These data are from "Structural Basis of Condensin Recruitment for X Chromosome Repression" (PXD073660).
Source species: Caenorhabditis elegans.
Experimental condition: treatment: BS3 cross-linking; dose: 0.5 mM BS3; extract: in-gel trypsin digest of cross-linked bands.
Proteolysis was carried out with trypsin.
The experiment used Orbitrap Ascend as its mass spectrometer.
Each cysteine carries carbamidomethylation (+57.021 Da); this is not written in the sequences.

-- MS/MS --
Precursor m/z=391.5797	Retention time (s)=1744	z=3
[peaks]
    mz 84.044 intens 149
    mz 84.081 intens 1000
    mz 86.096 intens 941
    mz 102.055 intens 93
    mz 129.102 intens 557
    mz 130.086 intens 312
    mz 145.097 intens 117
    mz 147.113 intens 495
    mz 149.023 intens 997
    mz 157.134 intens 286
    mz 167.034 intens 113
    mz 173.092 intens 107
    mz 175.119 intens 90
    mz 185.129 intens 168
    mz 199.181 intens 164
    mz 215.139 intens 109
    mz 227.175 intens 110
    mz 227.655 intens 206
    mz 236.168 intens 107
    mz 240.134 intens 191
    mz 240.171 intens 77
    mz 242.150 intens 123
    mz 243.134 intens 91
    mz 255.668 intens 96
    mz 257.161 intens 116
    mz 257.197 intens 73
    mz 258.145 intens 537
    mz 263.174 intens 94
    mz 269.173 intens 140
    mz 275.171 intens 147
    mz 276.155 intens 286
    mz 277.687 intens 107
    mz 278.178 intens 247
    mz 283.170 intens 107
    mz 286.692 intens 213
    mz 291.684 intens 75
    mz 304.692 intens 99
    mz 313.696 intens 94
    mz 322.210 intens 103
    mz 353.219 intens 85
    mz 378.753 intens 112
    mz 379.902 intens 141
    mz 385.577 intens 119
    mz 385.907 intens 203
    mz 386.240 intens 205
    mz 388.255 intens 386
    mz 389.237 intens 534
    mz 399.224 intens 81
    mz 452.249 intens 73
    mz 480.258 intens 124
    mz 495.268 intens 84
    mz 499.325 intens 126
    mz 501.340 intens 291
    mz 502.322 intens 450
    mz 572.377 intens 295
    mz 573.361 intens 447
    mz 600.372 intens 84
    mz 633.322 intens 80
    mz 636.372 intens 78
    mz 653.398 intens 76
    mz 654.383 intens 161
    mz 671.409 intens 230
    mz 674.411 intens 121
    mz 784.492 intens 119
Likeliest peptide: KKELTALLQ[Deamidated]K (80%)
Neutral mass: 1171.717 Da
Labelled peaks:
84.044: immonium E-H2O
84.081: immonium K-NH3
86.096: immonium L/I
102.055: immonium E
129.102: b2++
130.086: y1-NH3+
145.097: internal-TA-CO
147.113: y1+
157.134: internal-AL-CO
173.092: internal-TA
185.129: internal-AL
199.181: internal-LL-CO
215.139: internal-LT
227.175: internal-LL
240.171: b2-NH3+
243.134: internal-EL
257.197: b2+
258.145: y2-H2O+
276.155: y2+
291.684: b5-H2O++
385.577: p-H2O+++
385.907: p-NH3+++
386.240: b3+
389.237: y3+
499.325: b4+
502.322: y4+
572.377: a5+
573.361: y5+
600.372: b5+
653.398: b6-H2O+
654.383: b6-NH3+
671.409: b6+
674.411: y6+
784.492: b7+